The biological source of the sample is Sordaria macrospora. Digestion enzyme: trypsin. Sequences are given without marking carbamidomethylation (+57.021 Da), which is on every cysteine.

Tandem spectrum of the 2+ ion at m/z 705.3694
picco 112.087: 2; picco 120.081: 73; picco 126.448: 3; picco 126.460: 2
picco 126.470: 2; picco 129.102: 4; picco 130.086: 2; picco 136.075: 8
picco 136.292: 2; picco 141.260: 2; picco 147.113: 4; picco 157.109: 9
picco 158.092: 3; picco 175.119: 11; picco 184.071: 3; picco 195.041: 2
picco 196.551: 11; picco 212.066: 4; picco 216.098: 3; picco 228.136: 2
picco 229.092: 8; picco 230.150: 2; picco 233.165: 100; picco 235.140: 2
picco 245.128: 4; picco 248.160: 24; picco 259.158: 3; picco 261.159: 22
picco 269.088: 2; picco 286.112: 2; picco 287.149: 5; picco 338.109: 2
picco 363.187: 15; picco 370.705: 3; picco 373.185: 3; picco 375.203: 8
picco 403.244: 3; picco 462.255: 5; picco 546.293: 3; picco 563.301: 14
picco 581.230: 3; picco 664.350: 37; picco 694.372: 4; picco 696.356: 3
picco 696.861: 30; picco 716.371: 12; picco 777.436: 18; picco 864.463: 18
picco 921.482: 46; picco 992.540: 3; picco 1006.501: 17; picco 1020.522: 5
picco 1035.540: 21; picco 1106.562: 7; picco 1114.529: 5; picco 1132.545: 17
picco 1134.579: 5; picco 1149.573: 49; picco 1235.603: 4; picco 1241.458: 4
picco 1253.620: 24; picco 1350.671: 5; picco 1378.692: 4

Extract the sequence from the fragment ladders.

Precursor m/z 705.3694 at 2+ works out to 1408.724 Da neutral mass.

y series, reading in from the C-terminus, initial value water plus a proton (19.018):
y1 147.113: +128.095 = K
y2 248.160: +101.047 = T
y3 363.187: +115.027 = D
y4 462.255: +99.068 = V
y5 563.301: +101.046 = T
y6 664.350: +101.049 = T
y7 777.436: +113.086 = L/I
y8 864.463: +87.027 = S
y9 921.482: +57.019 = G
y10 1035.540: +114.058 = N
y11 1149.573: +114.033 = N
The whole peptide (MH+) lies 260.16 above the last y ion, matching possibly F + L/I

b-ion ladder, read starting at the N-terminus, from a single proton (1.007):
b2 261.159: +260.152 = possibly F + L/I
b3 375.203: +114.044 = N

Putting the steps together: <gap 260.152>NNGSLTTVDTK. This is not a full sequence. I and L are not distinguished.

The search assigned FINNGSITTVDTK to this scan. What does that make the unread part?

Gap 260.152 -> FI (260.152)
The peptide's calculated mass is 1408.720 Da.

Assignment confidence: 99%
Ion assignments: immonium F (120.08), y1-H2O (129.10), y1-NH3 (130.09), y1 (147.11), IN internal (228.14), NN internal (229.09), y2-H2O (230.15), a2 (233.17), y2 (248.16), b2 (261.16), NNG internal (286.11), y3 (363.19), b3 (375.20), y4 (462.26), y5 (563.30), y6 (664.35), p-H2O(2+) (696.36), p-NH3(2+) (696.86), y7 (777.44), y8 (864.46), y9 (921.48), y10 (1035.54), y11-NH3 (1132.55), y11 (1149.57)